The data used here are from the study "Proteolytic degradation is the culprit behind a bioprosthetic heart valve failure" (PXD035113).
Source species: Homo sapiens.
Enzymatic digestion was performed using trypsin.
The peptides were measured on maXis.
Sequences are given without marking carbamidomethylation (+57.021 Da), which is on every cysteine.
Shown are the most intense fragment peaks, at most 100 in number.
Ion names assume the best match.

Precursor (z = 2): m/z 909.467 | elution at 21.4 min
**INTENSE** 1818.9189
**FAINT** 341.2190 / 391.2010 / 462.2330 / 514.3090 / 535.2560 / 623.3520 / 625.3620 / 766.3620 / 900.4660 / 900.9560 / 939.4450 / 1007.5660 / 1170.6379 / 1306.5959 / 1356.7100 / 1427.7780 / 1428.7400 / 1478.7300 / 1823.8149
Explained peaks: y3 (341.22); b3 (391.20); b4 (462.23); y6 (623.35); precursor-H2O(2+) (900.47); precursor-NH3(2+) (900.96); b7 (939.45); y9 (1007.57); y10 (1170.64); y11 (1356.71)
Peptide call: NYLAWYQQKPGQPPK
Certainty: 0.99
Next best: none
Elemental formula: C86H124N22O22 | Calculated mass: 1816.9261 Da | Cleavages seen: 7 of 14 | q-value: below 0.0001 | Measured neutral mass: 1816.919 Da